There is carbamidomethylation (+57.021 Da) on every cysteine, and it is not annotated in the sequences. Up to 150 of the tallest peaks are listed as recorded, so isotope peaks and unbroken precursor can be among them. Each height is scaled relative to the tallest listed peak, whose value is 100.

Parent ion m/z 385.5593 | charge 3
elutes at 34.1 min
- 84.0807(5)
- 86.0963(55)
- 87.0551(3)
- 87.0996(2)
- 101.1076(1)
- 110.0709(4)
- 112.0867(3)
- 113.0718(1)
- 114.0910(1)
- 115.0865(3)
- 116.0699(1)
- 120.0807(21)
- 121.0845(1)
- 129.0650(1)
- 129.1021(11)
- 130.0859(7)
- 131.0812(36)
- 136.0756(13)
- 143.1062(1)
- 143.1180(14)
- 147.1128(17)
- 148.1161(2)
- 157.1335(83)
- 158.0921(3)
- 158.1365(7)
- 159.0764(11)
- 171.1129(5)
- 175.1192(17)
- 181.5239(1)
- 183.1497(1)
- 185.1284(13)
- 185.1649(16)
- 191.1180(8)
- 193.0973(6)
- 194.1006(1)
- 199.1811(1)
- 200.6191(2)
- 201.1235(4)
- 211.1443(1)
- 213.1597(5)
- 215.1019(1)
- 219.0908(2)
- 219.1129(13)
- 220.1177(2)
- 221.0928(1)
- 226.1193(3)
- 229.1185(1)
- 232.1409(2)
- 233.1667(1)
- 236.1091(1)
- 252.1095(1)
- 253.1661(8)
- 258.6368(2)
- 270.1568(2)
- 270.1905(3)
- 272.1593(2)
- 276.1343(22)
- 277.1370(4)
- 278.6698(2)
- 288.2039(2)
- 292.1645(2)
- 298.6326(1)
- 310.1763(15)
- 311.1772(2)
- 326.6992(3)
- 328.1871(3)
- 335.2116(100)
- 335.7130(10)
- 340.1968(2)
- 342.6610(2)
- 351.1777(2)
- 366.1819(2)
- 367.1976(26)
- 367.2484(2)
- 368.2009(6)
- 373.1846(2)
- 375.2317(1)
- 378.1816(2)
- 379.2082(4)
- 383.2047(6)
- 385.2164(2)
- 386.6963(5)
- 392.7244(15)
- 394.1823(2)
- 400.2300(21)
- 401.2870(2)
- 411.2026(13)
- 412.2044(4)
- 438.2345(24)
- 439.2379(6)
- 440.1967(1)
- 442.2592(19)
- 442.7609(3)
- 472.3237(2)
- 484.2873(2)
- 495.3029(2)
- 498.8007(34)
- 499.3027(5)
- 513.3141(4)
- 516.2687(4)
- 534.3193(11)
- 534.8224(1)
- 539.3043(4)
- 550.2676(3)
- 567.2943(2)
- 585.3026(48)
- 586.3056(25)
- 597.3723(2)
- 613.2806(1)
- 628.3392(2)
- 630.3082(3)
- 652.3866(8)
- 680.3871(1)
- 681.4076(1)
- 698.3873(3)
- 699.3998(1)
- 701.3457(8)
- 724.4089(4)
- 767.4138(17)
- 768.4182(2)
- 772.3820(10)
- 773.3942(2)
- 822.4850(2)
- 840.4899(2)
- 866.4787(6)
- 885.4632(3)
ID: SALVDLRPQR 99%
Chemical formula: C49H87N17O15
Share of listed intensity explained: 54%
Cleavages seen: 8 of 9
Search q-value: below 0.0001
Protein: Uncharacterized protein (TGME49_217680, S8EUV4)
Taxon: Toxoplasma gondii
Measured neutral mass: 1153.656 Da
Order not fixed by the main ion series: P8-Q9
Identified fragments: 175.1192 = y_1; 400.2300 = y_3; 200.6191 = y_3^2; 278.6698 = y_4^2; 335.2116 = y_5^2; 392.7244 = y_6^2; 442.2592 = y_7^2; 498.8007 = y_8^2; 534.3193 = y_9^2; 159.0764 = b_2; 272.1593 = b_3; 158.0921 = y_1-NH3; 383.2047 = y_3-NH3; 539.3043 = y_4-NH3; 270.1568 = y_4-NH3^2; 652.3866 = y_5-NH3; 326.6992 = y_5-NH3^2; 767.4138 = y_6-NH3; 866.4787 = y_7-NH3; 131.0812 = a_2; 157.1335 = internal AL-CO; 185.1284 = internal AL; 185.1649 = internal LV-CO; 201.1235 = internal DL-CO; 213.1597 = internal LV; 215.1019 = internal VD; 226.1193 = internal PQ; 229.1185 = internal DL; 270.1905 = internal LR; 328.1871 = internal LVD; 385.2164 = internal DLR; 484.2873 = internal VDLR; 495.3029 = internal LRPQ; 86.0963 = imm. L/I; 112.0867 = imm. R-NH3; 87.0996 = imm. L/I M+1; 158.1365 = internal AL-CO M+1; 335.7130 = y_5^2 M+1; 442.7609 = y_7^2 M+1; 499.3027 = y_8^2 M+1; 534.8224 = y_9^2 M+1; 768.4182 = y_6-NH3 M+1

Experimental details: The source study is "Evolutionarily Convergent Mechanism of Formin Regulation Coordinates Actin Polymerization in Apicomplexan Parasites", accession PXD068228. The origin of the sample is Toxoplasma gondii ME49. The sample: strain: ME49; extract: in-gel tryptic digest. Proteins were proteolysed with trypsin. The measurements were made on Orbitrap Eclipse.